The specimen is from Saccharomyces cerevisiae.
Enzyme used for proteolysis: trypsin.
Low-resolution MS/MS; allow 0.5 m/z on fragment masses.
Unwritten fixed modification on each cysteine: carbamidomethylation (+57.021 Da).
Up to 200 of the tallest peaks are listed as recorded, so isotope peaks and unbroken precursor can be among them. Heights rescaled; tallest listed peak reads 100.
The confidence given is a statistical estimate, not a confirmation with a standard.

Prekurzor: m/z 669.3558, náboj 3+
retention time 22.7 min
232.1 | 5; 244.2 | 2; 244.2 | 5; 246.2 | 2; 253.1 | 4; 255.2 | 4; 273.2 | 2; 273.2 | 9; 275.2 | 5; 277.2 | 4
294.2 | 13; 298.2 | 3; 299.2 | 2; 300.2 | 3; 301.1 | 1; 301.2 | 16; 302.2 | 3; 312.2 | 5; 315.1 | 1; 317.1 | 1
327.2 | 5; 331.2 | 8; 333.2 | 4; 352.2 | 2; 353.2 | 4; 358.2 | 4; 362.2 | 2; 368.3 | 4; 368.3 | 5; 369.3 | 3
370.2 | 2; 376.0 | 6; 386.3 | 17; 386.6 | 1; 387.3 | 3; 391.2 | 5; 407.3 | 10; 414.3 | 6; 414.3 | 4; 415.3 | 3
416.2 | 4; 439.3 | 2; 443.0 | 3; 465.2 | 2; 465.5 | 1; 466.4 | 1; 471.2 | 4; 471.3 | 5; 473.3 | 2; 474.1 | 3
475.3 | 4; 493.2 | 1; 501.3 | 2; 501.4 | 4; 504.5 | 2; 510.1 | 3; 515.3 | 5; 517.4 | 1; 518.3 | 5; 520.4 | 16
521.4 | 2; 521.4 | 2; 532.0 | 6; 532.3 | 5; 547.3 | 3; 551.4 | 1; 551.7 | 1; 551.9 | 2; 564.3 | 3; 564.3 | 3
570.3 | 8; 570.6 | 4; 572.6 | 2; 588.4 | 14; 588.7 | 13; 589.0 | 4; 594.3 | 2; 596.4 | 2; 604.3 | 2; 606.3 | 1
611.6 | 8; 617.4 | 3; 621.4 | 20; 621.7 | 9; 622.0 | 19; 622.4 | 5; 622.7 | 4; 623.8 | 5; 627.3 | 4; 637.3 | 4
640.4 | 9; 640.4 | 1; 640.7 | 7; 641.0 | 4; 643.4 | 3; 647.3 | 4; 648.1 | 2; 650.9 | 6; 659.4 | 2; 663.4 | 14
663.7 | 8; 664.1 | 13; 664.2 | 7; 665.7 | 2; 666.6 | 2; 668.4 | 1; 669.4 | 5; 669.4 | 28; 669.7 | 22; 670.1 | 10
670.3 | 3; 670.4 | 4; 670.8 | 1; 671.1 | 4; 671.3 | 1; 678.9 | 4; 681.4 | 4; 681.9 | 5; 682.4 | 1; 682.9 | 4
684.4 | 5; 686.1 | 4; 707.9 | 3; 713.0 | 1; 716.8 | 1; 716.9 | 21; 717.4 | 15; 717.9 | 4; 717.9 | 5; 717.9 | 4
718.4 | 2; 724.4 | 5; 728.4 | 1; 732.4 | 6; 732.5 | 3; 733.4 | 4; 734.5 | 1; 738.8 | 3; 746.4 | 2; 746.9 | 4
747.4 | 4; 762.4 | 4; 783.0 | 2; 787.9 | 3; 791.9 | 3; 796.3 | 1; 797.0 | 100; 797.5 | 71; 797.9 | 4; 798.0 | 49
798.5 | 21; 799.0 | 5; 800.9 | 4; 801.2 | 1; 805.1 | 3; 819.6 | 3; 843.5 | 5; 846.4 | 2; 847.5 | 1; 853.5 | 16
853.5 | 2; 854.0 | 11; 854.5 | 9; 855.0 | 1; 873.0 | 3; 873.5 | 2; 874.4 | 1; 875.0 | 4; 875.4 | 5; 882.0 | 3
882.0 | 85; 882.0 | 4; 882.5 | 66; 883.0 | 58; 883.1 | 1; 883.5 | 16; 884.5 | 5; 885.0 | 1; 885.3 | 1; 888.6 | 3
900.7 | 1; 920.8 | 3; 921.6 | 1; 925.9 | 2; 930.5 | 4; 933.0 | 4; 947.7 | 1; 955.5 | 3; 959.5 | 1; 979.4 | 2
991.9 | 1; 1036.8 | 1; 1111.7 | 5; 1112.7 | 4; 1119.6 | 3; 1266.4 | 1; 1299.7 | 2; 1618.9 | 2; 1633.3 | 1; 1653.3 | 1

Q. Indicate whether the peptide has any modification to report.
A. No, none.

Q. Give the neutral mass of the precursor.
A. Subtract 1.00728 from the m/z and multiply the result by 3: 2005.046 Da.

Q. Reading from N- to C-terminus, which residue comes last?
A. Lysine, K.

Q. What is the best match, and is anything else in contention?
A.
1. SGVGICATCVLRPDLLFK 0.90
2. [Acetyl]-SQRSSQHIVGIHYAVGPK 0.05

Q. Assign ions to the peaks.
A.
244.2  b3
273.2  a4
294.2  y2
301.2  b4
386.3  a5
407.3  y3
414.3  b5
520.4  y4
521.4  y4 13C
588.4  y15^3
621.4  y16^3
640.4  y17^3
663.4  p-H2O^3
716.9  y12^2
732.4  y6
746.4  b8
797.0  y13^2
853.5  y14^2
882.0  y15^2
888.6  y7

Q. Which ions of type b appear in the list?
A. b3, b4, b5 and b8.

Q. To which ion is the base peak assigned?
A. The peak at m/z 797.0 is the ion y13^2, which here means the last 13 residues (CATCVLRPDLLFK), charge 2+.

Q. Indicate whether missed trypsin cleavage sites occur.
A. The peptide contains none.